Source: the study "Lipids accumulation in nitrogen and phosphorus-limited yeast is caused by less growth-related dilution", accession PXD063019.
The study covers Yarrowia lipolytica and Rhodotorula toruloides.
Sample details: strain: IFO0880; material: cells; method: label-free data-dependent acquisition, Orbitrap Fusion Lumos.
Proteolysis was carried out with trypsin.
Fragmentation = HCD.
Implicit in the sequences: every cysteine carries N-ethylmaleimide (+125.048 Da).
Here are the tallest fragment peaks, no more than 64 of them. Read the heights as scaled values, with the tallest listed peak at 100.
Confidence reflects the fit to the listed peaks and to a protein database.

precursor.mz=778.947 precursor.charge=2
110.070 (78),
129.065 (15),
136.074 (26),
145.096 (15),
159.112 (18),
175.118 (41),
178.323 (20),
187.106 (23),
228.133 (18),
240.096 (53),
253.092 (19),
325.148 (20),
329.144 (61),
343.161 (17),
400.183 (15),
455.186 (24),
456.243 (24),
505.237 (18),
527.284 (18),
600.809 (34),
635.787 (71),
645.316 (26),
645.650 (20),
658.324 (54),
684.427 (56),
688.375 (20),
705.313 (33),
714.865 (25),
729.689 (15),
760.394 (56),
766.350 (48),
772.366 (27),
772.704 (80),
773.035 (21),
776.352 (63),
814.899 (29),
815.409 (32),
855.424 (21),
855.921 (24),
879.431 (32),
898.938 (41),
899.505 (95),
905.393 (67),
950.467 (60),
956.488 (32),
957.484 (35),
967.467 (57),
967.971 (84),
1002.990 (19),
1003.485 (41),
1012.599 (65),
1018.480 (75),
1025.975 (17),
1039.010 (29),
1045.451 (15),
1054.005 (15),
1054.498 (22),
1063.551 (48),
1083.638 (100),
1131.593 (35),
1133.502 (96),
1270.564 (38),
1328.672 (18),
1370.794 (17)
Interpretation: SVSSIAISQPLDVIK
P(correct): 0.90
PTMs: none | Elemental formula: C69H121N17O23 | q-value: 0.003 | Precursor neutral mass: 1555.879 Da | Order not fixed by the main ion series: S1-V2, S3-I5, S8-Q9, P10-K15
Fragment ions: y_10 = 1083.638, y_8 = 899.505, y_9 = 1012.599, y_6 = 684.427, b_5-18 = 456.243, b_2 = 187.106, a_2 = 159.112, b_6-18 = 527.284, b_4-18 = 343.161, y_13 = 1370.794